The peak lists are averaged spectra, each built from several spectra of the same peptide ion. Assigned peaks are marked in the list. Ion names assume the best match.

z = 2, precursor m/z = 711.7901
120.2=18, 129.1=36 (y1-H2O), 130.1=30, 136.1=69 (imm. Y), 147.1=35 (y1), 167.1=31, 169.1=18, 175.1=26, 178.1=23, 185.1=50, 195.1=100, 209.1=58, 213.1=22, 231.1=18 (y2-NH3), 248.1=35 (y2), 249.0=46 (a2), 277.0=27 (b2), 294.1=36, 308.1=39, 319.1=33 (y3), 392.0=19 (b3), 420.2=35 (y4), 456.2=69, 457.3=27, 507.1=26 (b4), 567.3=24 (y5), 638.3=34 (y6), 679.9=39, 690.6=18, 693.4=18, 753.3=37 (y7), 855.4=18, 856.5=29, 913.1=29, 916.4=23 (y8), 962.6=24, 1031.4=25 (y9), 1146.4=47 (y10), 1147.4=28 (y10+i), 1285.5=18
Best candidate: M(ox)EDDYDAFTATK
Conf.: near certain
PTMs: oxidation on M1
Matched intensity: 45%
Cleavages seen: 10 of 11
Residues whose order the peaks leave open: M1-E2

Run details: The sample derives from Zea mays. Frag. method: HCD. Expect fragment mass errors of up to 0.5 m/z.